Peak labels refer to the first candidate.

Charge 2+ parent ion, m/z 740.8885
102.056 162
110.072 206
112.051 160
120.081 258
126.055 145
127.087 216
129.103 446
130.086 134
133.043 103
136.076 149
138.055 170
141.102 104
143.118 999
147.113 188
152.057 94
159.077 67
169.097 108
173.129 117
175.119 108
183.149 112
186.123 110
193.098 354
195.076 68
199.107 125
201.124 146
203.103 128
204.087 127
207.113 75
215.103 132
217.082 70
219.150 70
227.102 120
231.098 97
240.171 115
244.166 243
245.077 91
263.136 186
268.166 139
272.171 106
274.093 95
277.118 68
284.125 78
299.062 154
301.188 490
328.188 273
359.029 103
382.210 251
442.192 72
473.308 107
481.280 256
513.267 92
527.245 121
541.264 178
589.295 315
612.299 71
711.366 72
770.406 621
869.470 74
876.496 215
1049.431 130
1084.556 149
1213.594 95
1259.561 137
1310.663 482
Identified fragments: imm(E) 102.056; y1-H2O 129.103; y1-NH3 130.086; a1 143.118; y1 147.113; a2 240.171; y2 244.166; b2 268.166; internal PEG 284.125; internal PEGSA 442.192; a5 513.267; internal PATDAA 527.245; b5 541.264; b6 612.299; b7 711.366; y8 770.406; y9 869.470; y12 1084.556; y13 1213.594; y14 1310.663
Match: (cam)-IPEGSAVPATDAAPK
Posterior probability: 90%
Close rivals: none found
Elemental formula: C64H105N17O23; Theoretical neutral mass: 1479.7569 Da; Precursor mass error: +3.7 ppm; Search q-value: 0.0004; From protein: Septin-9 (Septin9, Q80UG5); Protein's organism: Mus musculus; Observed mass: 1479.762 Da; Residues the ladder does not order: G4-S5, P8-A13

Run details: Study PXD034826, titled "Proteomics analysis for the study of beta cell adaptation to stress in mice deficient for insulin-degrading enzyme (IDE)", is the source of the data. Taxonomy: Mus musculus. The peptides result from digestion with trypsin. Spectra were acquired on timsTOF. Multiply charged fragments may be listed at their singly charged m/z, since the data were charge-deconvoluted.